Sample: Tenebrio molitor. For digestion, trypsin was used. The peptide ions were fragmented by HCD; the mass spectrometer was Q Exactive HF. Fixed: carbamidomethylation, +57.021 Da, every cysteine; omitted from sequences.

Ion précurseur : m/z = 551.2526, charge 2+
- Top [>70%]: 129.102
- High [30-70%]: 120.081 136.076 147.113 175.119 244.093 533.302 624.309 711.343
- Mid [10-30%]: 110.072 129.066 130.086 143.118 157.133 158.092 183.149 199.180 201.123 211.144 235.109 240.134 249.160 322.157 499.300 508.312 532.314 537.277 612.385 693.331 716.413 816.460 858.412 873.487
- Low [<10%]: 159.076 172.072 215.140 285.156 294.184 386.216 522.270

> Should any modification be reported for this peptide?
Modifications to report: none.

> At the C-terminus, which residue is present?
Arginine (R).

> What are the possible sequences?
{"AGDFSSFNTR": 0.99}

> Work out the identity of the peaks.
120.081 imm(F) | 129.066 b2 | 158.092 y1-17 | 175.119 y1 | 244.093 b3 | 537.277 y4 | 624.309 y5 | 693.331 y6-18 | 711.343 y6 | 858.412 y7

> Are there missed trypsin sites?
No.

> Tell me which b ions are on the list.
b2 and b3.

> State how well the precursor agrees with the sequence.
The mass error is +1.8 ppm, as the calculated m/z is 551.2516.

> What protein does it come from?
Large ribosomal subunit protein uL2 (GEV33_010484, A0A8J6HD73), residues 344 to 353.